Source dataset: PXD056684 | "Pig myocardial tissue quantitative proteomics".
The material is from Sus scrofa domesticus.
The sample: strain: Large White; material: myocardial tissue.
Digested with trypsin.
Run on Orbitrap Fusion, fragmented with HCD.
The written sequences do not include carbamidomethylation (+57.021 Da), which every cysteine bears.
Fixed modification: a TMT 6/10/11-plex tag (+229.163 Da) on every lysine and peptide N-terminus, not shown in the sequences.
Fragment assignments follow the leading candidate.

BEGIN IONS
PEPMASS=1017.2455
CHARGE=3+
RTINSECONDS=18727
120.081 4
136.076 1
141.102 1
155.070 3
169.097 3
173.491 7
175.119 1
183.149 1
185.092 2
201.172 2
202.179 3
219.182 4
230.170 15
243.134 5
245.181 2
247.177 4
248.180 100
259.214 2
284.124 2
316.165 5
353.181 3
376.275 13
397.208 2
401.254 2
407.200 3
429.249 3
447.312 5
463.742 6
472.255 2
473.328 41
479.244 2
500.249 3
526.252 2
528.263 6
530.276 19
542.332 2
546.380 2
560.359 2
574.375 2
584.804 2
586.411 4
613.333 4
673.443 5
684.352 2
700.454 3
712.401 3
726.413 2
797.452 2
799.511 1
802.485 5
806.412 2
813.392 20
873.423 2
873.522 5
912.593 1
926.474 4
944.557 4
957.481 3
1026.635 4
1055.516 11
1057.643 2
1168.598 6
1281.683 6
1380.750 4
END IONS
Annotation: 376.275 y1 +K, 473.328 y2 +P, 586.411 y3 +L, 673.443 y4 +S, 802.485 y5 +E, 873.522 y6 +A, 944.557 y7 +A, 1057.643 y8 +L, 530.276 b3 +NAD, 684.352 b5 +PG, 813.392 b6 +E, 926.474 b7 +L, 1055.516 b8 +E, 1168.598 b9 +L, 1281.683 b10 +I, 1380.750 b11 +V, 284.124 internal-ADP, 316.165 internal-PAF, 353.181 internal-PSPA, 397.208 internal-PGEL, 429.249 internal-PAFI, 500.249 internal-PSPAF, 526.252 internal-PGELE, 542.332 internal-PAFIL, 613.333 internal-PSPAFI, 120.081 Imm-F, 230.170 whole tag
Peptide call: NADPGELELIVPSPAFILAAESLPK
Certainty: 99%
Lower-ranked matches: none close
Modified residues: only the fixed ones
Intensity explained: 50%
Neutral mass: 3048.715 Da
Stretches of unproven order: N1-D3, P4-G5, P12-I17